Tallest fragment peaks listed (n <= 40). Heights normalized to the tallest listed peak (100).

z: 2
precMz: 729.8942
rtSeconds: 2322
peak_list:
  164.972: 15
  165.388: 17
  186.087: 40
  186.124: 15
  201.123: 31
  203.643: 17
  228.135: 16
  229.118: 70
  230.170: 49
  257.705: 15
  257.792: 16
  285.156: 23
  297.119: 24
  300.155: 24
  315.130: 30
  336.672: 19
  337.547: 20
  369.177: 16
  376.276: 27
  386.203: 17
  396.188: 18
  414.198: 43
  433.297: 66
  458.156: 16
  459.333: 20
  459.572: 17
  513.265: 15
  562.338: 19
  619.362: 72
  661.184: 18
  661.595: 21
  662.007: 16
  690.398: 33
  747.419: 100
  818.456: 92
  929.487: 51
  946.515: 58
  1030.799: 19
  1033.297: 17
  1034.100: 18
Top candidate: VEANVQAGAGEGK(tmt) [0.90]
Modifications: a TMT 6/10/11-plex tag on K13
Formula: C58[13C]4H104N17[15N]O22
Theoretical neutral mass: 1457.7677 Da
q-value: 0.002
Protein's organism: Mus musculus
Residues whose order the peaks leave open: V1-E2
Interpreted peaks: {"186.09": "int. AN", "201.12": "a2", "228.14": "int. VQ", "229.12": "b2", "230.17": "tag ion", "285.16": "int. ANV", "297.12": "int. EAN-H2O", "300.16": "b3", "315.13": "int. EAN", "376.28": "y1", "386.20": "a4", "396.19": "b4-H2O", "414.20": "b4", "433.30": "y2", "513.27": "b5", "562.34": "y3", "619.36": "y4", "690.40": "y5", "747.42": "y6", "818.46": "y7", "929.49": "y8-NH3", "946.52": "y8"}

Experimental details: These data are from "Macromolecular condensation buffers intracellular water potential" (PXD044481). Origin (species): Mus musculus. Recorded for this sample: material: primary lung fibroblasts; tmt channels: control, hypoosmotic, hyperosmotic, low temperature, high temperature (duplicates) mixed in one run. Proteins were digested with trypsin. Recorded with HCD fragmentation (instrument: Q Exactive).